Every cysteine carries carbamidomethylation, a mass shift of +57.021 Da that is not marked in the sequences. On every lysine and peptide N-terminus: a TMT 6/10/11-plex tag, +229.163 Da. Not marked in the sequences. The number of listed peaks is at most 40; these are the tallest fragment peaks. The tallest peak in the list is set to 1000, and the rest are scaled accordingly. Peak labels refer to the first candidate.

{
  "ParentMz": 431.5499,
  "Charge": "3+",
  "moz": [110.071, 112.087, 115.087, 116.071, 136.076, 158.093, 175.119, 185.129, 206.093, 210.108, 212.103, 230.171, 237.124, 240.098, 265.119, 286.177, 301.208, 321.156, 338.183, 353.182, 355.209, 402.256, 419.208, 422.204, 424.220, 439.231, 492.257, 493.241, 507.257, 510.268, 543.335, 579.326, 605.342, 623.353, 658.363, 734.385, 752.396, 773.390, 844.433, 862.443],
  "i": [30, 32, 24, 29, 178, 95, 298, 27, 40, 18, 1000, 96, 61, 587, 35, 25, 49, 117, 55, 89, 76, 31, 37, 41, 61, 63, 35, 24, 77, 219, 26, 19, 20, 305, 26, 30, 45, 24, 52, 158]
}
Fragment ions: imm(R-NH3) (112.087), y1-NH3 (158.093), y1 (175.119), y3++ (210.108), intact tag (230.171), b1 (301.208), y3-CH4SO (355.209), a2 (402.256), y3 (419.208), b3 (543.335), b4 (658.363), b5 (773.390)
Top hit: AELDDTPM[Oxidation]R
How sure: fairly high
Modified residues: oxidation on M8; Share of listed intensity explained: 19%; Bond coverage: 6 of 8; Neutral mass: 1291.628 Da; Order not fixed by the main ion series: E2-L3, P7-M8

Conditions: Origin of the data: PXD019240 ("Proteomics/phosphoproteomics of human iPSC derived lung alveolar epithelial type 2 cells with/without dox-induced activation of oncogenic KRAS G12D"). The sample is from Homo sapiens. The peptides come from proteins digested with trypsin. Spectra were acquired on Q Exactive HF-X. These are deconvoluted peaks, so an ion of higher charge, the precursor included, can appear at its 1+ m/z.